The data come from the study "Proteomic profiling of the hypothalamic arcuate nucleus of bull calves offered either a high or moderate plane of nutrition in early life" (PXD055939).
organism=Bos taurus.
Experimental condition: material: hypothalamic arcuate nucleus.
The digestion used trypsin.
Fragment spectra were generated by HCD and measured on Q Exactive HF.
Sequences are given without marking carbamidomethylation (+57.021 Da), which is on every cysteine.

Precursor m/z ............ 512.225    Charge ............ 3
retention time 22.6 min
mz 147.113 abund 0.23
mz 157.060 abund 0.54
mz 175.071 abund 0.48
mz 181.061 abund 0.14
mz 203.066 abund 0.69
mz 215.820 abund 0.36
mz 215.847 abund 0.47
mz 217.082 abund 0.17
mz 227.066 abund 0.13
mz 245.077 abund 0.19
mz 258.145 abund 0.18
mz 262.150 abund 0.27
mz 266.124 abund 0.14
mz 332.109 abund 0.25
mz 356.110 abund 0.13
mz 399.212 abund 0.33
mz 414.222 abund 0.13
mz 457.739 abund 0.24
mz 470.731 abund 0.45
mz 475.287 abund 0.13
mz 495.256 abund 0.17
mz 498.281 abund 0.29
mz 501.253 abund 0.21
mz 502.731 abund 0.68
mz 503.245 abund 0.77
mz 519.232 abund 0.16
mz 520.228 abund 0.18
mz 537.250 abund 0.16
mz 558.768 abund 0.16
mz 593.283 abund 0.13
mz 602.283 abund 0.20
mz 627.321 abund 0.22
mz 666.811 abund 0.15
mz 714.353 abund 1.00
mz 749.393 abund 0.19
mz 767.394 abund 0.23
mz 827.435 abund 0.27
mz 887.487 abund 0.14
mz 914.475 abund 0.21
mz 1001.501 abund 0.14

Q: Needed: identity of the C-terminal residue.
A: It is arginine (R).

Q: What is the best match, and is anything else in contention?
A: SDESDSSLSEVHSR 99%

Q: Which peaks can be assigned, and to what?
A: 262.150 [y2+], 399.212 [y3+], 498.281 [y4+], 627.321 [y5+], 714.353 [y6+], 827.435 [y7+], 414.222 [y7++], 914.475 [y8+], 457.739 [y8++], 1001.501 [y9+], 501.253 [y9++], 558.768 [y10++], 602.283 [y11++], 666.811 [y12++], 203.066 [b2+], 332.109 [b3+], 593.283 [y11-H2O++], 175.071 [a2+], 217.082 [int(ES)], 227.066 [int(DE-H2O)], 245.077 [int(DE)]

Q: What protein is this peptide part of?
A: Kinesin-like protein KIF21A (KIF21A, F1MJ53), residues 1283 to 1296.